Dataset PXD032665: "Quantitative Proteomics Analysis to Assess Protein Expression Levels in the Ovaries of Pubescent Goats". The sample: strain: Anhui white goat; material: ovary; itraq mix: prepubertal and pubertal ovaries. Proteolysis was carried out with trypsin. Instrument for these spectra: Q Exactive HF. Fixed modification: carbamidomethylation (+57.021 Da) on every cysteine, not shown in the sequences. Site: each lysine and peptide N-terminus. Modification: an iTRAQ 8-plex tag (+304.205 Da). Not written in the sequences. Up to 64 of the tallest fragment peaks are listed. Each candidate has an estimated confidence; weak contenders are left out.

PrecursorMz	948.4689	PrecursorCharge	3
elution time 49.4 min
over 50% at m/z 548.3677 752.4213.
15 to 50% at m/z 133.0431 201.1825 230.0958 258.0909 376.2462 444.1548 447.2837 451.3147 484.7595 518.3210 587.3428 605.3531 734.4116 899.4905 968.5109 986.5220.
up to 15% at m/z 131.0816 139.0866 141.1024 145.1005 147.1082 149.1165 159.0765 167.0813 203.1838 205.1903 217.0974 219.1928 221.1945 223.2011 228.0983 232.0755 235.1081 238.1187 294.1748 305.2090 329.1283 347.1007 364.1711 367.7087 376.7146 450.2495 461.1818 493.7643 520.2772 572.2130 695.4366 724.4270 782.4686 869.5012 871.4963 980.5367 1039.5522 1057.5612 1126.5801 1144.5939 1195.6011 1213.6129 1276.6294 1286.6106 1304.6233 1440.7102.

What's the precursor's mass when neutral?
The expression (m/z − 1.00728) × 3 evaluates to 2842.385 Da.

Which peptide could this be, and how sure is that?
  AAASFFSASCVPCADQSSFPK, probability 99%

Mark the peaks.
451.3147 (y1); 548.3677 (y2); 695.4366 (y3); 782.4686 (y4); 869.5012 (y5); 1440.7102 (y10); 376.2462 (b1); 447.2837 (b2); 518.3210 (b3); 605.3531 (b4); 752.4213 (b5); 899.4905 (b6); 986.5220 (b7); 1057.5612 (b8); 1144.5939 (b9); 1304.6233 (b10); 980.5367 (y6-NH3); 587.3428 (b4-H2O); 734.4116 (b5-H2O); 968.5109 (b7-H2O); 1039.5522 (b8-H2O); 1126.5801 (b9-H2O); 1286.6106 (b10-H2O); 724.4270 (a5); 871.4963 (a6); 1276.6294 (a10); 131.0816 (internal AS-CO); 159.0765 (internal AS); 217.0974 (internal SF-H2O); 230.0958 (internal PC-CO); 232.0755 (internal CA); 235.1081 (internal SF); 258.0909 (internal PC); 329.1283 (internal PCA); 347.1007 (internal CAD); 444.1548 (internal PCAD); 572.2130 (internal PCADQ); 133.0431 (immonium C(cam)); 305.2090 (whole tag)

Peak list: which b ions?
b1, b2, b3, b4, b5, b6, b7, b8, b9 and b10.